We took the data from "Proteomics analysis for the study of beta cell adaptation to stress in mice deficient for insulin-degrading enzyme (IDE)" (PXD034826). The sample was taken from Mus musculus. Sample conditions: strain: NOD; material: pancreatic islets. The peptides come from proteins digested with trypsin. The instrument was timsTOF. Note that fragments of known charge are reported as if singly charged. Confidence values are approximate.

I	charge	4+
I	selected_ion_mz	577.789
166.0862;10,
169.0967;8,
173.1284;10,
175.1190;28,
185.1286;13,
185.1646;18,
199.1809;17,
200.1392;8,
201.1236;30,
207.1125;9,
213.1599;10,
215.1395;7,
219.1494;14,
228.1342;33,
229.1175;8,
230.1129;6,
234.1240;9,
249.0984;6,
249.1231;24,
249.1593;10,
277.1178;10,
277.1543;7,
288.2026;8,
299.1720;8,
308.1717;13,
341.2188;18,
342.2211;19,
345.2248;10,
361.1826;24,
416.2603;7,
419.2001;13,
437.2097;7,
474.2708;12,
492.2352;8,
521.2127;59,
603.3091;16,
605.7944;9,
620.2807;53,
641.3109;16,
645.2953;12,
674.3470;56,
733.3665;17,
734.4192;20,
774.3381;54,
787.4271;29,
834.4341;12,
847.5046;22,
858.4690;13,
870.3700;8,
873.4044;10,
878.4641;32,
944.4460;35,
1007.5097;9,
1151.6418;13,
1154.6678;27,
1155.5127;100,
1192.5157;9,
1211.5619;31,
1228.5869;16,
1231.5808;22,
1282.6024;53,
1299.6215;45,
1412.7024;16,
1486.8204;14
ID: QHLC[Carbamidomethyl]GPH[Carbamidomethyl]LVEALYLVC[Carbamidomethyl]GER
Match probability: 15%
Lower-ranked matches: QH[Carbamidomethyl]LC[Carbamidomethyl]GPHLVEALYLVC[Carbamidomethyl]GER, probability 5%; [Carbamidomethyl]-QHLC[Carbamidomethyl]GPHLVEALYLVC[Carbamidomethyl]GER, probability 5%; something unlisted, probability 75%
The site of the modification is ambiguous.
Peak annotations for the leading candidate:
- y4+, 521.2127
- y5+, 620.2807
- b11-NH3+, 1282.6024
- b11+, 1299.6215
- b10-NH3+, 1211.5619
- y1+, 175.1190
- y3+, 361.1826
- y6+, 733.3665
- b12+, 1412.7024
- b10+, 1228.5869
- b11-H2O++, 641.3109
- b10-H2O++, 605.7944
- b7-NH3+, 870.3700
- b2-NH3+, 249.0984